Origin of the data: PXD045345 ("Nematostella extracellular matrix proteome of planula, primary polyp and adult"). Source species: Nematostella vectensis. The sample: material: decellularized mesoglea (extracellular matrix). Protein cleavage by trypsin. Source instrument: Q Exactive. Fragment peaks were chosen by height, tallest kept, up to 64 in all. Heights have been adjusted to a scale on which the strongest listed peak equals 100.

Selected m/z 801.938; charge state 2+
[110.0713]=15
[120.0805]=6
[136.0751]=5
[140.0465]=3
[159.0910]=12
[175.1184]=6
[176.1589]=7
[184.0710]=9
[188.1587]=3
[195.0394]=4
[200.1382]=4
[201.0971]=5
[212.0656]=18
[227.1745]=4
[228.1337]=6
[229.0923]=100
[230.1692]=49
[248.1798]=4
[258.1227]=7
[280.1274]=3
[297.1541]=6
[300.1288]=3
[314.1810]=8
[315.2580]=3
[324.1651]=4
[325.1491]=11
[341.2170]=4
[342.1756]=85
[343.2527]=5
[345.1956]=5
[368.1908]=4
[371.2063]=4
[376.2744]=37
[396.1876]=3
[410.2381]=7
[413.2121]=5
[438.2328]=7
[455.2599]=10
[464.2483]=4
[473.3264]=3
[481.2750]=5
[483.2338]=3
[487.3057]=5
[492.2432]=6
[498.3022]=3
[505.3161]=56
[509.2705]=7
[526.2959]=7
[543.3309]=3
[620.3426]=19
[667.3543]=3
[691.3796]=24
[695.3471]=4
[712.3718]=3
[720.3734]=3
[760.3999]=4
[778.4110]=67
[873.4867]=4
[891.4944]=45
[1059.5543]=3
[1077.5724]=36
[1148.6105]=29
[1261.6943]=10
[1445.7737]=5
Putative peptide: NNLLAWLSADEK(tmt)
P(correct): 0.99
Modifications: a TMT 6/10/11-plex tag on K12
Elemental formula: C69[13C]4H116N17[15N]O22
Calculated monoisotopic mass: 1601.8616 Da
Bonds covered: 10 of 11
Order taken from the database: none
Peak assignments: y1 at 376.2744, y2 at 505.3161, y3 at 620.3426, y4 at 691.3796, y5 at 778.4110, y6 at 891.4944, y7 at 1077.5724, y8 at 1148.6105, y9 at 1261.6943, b2 at 229.0923, b3 at 342.1756, b4 at 455.2599, b5 at 526.2959, b6 at 712.3718, y2-H2O at 487.3057, y5-H2O at 760.3999, y6-H2O at 873.4867, y7-H2O at 1059.5543, b2-NH3 at 212.0656, b3-H2O at 324.1651, b3-NH3 at 325.1491, b4-NH3 at 438.2328, b5-NH3 at 509.2705, b6-NH3 at 695.3471, a2 at 201.0971, a3 at 314.1810, a5 at 498.3022, int NL-CO at 200.1382, int LL at 227.1745, int NL at 228.1337, int AW at 258.1227, int NLL at 341.2170, int LAW at 371.2063, immonium W at 159.0910, cleaved tag at 230.1692